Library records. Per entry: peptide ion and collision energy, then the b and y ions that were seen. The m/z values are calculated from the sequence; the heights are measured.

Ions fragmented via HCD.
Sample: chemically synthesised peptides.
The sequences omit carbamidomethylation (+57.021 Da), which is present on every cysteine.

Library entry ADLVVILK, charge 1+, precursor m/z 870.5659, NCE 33
147.113	100	y1
260.197	150	y2
300.155	539	b3
373.281	250	y3
399.224	999	b4
472.349	220	y4
498.292	899	b5
571.418	60	y5
611.376	280	b6
684.502	100	y6
724.460	50	b7

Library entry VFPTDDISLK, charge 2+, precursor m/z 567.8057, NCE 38
147.113	849	y1
247.144	230	b2
260.197	260	y2
347.229	480	y3
444.737	460	y8^2
445.245	120	b4
460.313	280	y4
575.340	170	y5
690.367	430	y6
791.415	999	y7
888.467	709	y8

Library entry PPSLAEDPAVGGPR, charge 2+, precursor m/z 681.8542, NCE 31
195.113	35	b2
282.145	71	b3
329.193	12	y3
386.215	71	y4
395.229	71	b4
466.266	59	b5
485.283	24	y5
556.320	24	y6
595.309	47	b6
633.328	447	y13^2
653.373	999	y7
710.336	376	b7
768.400	165	y8
878.425	24	b9
897.442	212	y9
968.480	294	y10
977.494	24	b10
1081.564	129	y11
1168.596	212	y12
1265.648	165	y13

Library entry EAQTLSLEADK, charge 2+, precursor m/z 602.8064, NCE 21
147.113	30	y1
201.087	70	b2
262.140	60	y2
329.146	110	b3
333.177	110	y3
430.193	60	b4
462.219	190	y4
502.767	250	y9^2
538.285	20	y10^2
543.277	80	b5
575.304	180	y5
630.309	20	b6
662.336	999	y6
775.420	310	y7
876.467	440	y8
1004.526	100	y9

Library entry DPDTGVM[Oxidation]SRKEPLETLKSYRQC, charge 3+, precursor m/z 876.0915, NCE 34
179.048	110	y1
213.087	719	b2
307.107	60	y2
328.114	549	b3
421.203	160	y6^2
429.162	200	b4
463.208	90	y3
477.745	50	y7^2
486.183	180	b5
528.269	140	y8^2
552.261	10	b10^2
585.251	100	b6
592.790	70	y9^2
616.782	80	b11^2
626.271	220	y4
649.332	30	y10^2
697.858	280	y11^2
713.304	999	y5
721.851	30	b13^2
732.287	10	b7
762.380	30	y12^2
826.427	40	y13^2
841.398	759	y6
893.438	20	b16^2
904.478	40	y14^2
947.994	70	y15^2
954.483	250	y7
957.485	20	b17^2
1021.512	70	y16^2
1055.530	300	y8
1071.046	30	y17^2
1099.556	130	y18^2
1150.080	60	y19^2
1184.573	140	y9
1207.594	40	y20^2
1232.558	30	b11
1297.657	20	y10
1394.710	20	y11

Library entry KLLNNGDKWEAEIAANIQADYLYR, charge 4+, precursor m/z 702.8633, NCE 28
175.119	137	y1
242.186	12	b2
338.182	162	y2
355.270	62	b3
451.266	175	y3
464.730	50	y7^2
466.905	25	b12^3
504.600	25	b13^3
521.272	75	y8^2
528.279	87	b14^3
551.958	37	b15^3
589.972	25	b16^3
599.814	37	b10^2
614.330	337	y4
627.667	75	b17^3
635.333	112	b11^2
685.350	25	y17^3
694.032	25	b19^3
699.854	412	b12^2
729.357	500	y5
755.405	75	b7
756.396	425	b13^2
791.915	425	b14^2
800.394	999	y6
824.424	75	b22^3
827.433	450	b15^2
884.455	861	b16^2
928.452	649	y7
940.997	150	b17^2
1041.536	50	y8
1155.579	37	y9

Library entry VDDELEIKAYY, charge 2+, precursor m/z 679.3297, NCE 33
182.081	859	y1
215.103	719	b2
330.130	689	b3
345.145	350	y2
416.182	20	y3
459.172	360	b4
544.277	999	y4
572.256	150	b5
657.361	450	y5
701.299	280	b6
786.403	380	y6
814.383	120	b7
899.487	210	y7
1013.515	340	b9
1028.530	40	y8
1143.557	100	y9
1176.578	80	b10
1258.584	80	y10

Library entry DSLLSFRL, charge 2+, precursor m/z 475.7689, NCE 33
203.066	140	b2
288.203	20	y2
316.150	80	b3
410.222	20	b7^2
435.271	110	y3
522.303	999	y4
635.388	879	y5
748.472	200	y6

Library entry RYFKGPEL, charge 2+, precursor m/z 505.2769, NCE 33
132.102	90	y1
261.145	20	y2
320.172	90	b2
326.682	40	b5^2
358.197	300	y3
375.208	350	b6^2
415.219	160	y4
439.730	659	b7^2
467.240	400	b3
543.314	90	y5
595.335	999	b4
652.357	639	b5
690.382	70	y6
749.409	30	b6
853.445	60	y7
878.452	90	b7

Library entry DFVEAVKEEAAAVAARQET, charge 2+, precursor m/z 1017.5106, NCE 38
263.103	999	b2
362.171	569	b3
377.167	20	y3
491.214	390	b4
533.268	60	y4
562.251	310	b5
604.305	80	y5
661.319	40	b6
675.342	190	y6
687.355	60	y13^2
774.410	120	y7
836.929	10	y16^2
845.448	180	y8
886.463	30	y17^2
916.485	200	y9
918.457	40	b8
987.522	270	y10
1047.499	20	b9
1116.564	270	y11
1245.607	330	y12
1373.702	160	y13
1472.770	20	y14

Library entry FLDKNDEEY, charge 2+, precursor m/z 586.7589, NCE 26
182.081	999	y1
261.160	330	b2
311.124	60	y2
367.179	20	b6^2
376.187	60	b3
431.701	120	b7^2
496.222	150	b8^2
504.282	30	b4
513.225	20	y8^2
618.325	50	b5
669.236	20	y5
733.352	140	b6
797.331	80	y6
862.394	539	b7
912.358	949	y7
991.437	759	b8
1025.442	190	y8

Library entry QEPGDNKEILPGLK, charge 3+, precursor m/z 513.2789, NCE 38
147.113	210	y1
207.639	30	y4^2
258.108	90	b2
260.197	100	y2
317.218	110	y3
414.271	999	y4
449.292	20	y8^2
506.314	30	y9^2
527.210	20	b5
527.355	190	y5
563.827	10	y10^2
592.338	60	y11^2
640.439	140	y6
640.864	160	y12^2
769.482	150	y7
897.577	20	y8
1011.620	10	y9
1183.668	10	y11